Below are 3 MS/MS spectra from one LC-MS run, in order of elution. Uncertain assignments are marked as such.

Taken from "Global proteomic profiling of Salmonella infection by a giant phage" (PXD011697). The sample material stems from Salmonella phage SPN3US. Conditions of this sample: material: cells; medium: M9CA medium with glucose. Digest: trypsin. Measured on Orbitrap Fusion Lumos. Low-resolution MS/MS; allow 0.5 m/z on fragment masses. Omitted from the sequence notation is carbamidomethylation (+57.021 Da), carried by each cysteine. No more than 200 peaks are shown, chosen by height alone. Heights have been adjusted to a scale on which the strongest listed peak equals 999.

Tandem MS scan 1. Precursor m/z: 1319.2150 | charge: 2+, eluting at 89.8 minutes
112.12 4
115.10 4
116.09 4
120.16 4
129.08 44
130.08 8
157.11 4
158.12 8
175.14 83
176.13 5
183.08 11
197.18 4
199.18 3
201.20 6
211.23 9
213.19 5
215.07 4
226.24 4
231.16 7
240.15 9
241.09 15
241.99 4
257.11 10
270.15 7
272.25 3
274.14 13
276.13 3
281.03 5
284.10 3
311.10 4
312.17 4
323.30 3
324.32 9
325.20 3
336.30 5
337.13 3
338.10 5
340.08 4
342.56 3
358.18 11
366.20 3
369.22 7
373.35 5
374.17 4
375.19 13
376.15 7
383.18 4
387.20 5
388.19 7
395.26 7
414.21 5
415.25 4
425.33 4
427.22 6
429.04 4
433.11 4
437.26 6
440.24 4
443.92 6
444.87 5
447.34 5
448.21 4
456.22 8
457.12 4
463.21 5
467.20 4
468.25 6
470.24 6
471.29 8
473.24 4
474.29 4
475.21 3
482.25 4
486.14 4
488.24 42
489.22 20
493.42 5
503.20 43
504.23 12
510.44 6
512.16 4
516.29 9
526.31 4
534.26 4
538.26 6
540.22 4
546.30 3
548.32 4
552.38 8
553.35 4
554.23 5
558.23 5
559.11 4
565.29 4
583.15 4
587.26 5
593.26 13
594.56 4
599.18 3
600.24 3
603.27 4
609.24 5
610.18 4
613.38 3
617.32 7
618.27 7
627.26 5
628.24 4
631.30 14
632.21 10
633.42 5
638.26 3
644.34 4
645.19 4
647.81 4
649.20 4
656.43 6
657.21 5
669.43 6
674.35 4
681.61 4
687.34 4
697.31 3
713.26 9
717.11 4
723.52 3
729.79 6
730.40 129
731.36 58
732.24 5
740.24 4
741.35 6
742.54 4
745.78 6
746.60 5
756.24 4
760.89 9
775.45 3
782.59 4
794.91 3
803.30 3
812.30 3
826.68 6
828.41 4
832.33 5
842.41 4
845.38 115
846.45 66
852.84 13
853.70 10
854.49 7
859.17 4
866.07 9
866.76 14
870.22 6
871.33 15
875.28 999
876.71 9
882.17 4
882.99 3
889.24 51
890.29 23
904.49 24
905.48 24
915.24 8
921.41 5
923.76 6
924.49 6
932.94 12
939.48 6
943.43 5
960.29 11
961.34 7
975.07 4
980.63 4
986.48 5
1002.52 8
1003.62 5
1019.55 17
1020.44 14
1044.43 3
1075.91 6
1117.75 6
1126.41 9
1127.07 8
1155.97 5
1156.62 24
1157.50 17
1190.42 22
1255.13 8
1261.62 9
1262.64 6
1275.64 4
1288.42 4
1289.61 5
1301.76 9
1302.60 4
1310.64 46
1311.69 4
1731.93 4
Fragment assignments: no assignments
First choice: none found

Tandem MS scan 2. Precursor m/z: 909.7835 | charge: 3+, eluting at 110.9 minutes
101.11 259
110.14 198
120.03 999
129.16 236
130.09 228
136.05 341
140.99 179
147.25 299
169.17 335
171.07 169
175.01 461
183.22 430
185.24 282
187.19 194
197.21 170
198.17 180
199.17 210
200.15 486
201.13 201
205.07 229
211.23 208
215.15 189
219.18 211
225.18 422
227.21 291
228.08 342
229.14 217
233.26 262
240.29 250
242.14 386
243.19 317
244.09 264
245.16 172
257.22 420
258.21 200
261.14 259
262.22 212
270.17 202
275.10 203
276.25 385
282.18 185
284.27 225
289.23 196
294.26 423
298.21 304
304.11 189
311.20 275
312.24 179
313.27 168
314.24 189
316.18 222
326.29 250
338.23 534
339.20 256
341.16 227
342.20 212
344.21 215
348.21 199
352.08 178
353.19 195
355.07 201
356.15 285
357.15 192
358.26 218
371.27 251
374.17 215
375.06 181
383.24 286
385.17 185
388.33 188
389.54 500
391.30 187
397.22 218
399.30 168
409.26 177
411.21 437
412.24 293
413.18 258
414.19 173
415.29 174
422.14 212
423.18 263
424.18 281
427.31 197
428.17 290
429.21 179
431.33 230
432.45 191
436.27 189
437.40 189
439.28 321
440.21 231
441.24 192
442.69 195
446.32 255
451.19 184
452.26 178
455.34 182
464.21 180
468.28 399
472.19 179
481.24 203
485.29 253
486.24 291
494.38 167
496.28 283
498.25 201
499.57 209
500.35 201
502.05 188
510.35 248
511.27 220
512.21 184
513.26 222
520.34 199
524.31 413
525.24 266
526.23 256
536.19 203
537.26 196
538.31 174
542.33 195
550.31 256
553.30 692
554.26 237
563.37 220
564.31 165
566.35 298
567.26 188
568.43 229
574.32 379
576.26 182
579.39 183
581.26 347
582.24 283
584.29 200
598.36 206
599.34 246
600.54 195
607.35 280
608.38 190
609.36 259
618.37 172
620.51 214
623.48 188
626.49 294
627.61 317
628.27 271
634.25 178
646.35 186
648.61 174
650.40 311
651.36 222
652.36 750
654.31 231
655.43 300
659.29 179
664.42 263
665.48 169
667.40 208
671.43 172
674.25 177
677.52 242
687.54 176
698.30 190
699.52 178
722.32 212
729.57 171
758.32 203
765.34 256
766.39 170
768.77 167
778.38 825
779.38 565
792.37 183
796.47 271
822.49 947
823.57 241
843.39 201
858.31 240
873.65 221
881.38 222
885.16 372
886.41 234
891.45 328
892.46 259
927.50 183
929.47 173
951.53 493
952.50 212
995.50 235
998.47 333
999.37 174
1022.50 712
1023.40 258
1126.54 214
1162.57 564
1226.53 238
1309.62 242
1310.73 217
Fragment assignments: 147.25 y1, 294.26 y2, 650.40 y12++, 722.32 y14++, 228.08 b2, 485.29 b5, 542.33 b6, 655.43 b7, 1226.53 b13, 276.25 y2-H2O, 524.31 b6-H2O, 200.15 a2, 257.22 a3, 796.47 y7 or b9-NH3, 120.03 F immonium
First choice: INGSLGIGTDNALGGSSIVFGDNDTGFK picked at isotope +1
Confidence: 80%

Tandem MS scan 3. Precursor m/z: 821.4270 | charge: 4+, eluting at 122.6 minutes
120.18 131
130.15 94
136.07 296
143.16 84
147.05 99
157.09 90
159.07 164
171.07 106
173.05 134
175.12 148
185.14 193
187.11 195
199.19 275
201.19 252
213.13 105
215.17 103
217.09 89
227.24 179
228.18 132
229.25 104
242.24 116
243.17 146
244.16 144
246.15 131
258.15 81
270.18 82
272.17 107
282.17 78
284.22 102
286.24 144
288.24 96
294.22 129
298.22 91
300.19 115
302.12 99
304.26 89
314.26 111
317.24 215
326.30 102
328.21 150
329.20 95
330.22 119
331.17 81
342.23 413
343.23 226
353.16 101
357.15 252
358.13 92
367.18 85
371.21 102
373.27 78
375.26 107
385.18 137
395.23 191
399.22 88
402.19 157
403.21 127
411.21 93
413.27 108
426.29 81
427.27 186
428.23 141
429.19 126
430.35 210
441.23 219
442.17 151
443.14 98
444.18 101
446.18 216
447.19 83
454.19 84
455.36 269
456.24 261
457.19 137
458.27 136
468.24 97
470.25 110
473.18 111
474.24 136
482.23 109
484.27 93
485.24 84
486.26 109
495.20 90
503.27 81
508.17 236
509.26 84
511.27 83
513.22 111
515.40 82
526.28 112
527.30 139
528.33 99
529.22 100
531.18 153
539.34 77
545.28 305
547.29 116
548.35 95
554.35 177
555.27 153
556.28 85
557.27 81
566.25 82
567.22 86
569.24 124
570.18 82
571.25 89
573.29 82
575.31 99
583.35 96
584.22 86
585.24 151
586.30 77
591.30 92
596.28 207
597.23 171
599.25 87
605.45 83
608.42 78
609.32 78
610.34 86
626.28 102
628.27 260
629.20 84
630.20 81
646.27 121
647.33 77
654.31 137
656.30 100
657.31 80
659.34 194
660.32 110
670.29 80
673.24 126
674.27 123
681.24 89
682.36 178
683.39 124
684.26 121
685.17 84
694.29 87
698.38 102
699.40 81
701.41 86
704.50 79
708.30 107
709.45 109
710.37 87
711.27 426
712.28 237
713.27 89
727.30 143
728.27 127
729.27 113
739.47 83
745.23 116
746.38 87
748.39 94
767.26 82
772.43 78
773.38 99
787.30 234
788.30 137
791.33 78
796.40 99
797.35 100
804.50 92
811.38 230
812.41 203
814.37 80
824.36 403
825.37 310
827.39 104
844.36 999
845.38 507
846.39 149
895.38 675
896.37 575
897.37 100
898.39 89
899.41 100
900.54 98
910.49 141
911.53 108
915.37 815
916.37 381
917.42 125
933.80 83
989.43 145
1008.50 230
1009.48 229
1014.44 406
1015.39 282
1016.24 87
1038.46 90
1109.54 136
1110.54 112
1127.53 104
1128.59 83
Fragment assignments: 175.12 y1, 246.15 y2, 545.28 y5, 673.24 y6, 787.30 y7, 844.36 y8, 915.37 y9, 1014.44 y10, 1127.53 y11, 342.23 b3, 554.35 b5, 682.36 b6, 811.38 b7, 910.49 b8, 1038.46 b9, 788.30 y7 13C, 845.38 y8 13C, 916.37 y9 13C, 1015.39 y10 13C, 1128.59 y11 13C
First choice: LLDIVQEVQN(deam)GSESISTAAAQIVAGNQDLAAR
Confidence: 70%
Could also be: LLDIVQ(deam)EVQNGSESISTAAAQIVAGNQDLAAR (confidence 15%)